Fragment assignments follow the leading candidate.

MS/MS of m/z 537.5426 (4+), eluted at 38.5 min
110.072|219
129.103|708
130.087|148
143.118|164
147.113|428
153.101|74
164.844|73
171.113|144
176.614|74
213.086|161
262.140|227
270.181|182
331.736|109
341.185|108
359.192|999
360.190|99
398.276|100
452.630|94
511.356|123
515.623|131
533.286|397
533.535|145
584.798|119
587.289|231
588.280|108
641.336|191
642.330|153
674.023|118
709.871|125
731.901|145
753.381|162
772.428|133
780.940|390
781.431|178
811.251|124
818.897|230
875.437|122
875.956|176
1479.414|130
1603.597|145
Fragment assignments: y1 = 147.113, y2 = 262.140, y3 = 359.192, y5 = 587.289, y11++ = 584.798, y12++ = 641.336, y13++ = 709.871, y14++ = 753.381, y15++ = 818.897, y16++ = 875.437, b4 = 398.276, b5 = 511.356, b15++ = 780.940, y1-H2O = 129.103, y1-NH3 = 130.087, y3-H2O = 341.185, b15-NH3++ = 772.428, prec-NH3++++ = 533.286, internal-AV-CO = 143.118, internal-AV = 171.113, internal-PD = 213.086, internal-AVV = 270.181, immonium H = 110.072, prec-NH3++++ M+1 = 533.535
First choice: KAVVLMSHLGRPDGVPMPDK - almost certain
Chemical formula: C94H159N27O26S2; Explained intensity: 76%; Bonds covered: 10 of 19; Observed mass: 2146.141 Da; Residues the ladder does not order: K1-V4, G10-V15, P16-M17

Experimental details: The biological material was derived from Homo sapiens. Peptide fragmentation: HCD.